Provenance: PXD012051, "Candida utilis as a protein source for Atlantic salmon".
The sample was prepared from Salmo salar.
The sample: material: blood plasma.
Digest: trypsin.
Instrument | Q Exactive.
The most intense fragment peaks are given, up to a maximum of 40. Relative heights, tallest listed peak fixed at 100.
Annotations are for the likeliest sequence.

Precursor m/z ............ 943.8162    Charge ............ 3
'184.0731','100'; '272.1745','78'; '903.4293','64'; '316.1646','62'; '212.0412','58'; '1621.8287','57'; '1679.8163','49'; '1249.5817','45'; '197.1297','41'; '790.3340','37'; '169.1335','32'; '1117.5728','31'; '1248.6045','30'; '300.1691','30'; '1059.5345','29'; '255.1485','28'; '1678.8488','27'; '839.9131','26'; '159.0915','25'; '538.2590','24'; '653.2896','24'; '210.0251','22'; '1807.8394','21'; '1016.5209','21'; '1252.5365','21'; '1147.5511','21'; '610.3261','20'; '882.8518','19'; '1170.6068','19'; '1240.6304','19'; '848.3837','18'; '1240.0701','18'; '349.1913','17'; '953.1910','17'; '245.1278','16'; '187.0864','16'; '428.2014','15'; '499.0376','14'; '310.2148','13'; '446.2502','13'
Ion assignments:
y4	538.26
y5	653.29
y6	790.33
y7	903.43
y8	1016.52
y9	1117.57
y10	1248.60
y13	1621.83
y14	1678.85
y14++	839.91
y15	1807.84
b2	300.17
a2	272.17
internal PV-CO	169.13
internal PV	197.13
internal PVI	310.21
Imm-W	159.09
Candidate sequences:
  WLLNGEPVIEGPYIMTLIHDFSER - 0.90
Modified residues: none
Chemical formula: C131H197N31O37S
Mass error: +2.1 ppm
Explained intensity: 47%
Cleavages seen: 11 of 23
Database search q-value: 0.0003
Neutral mass: 2828.427 Da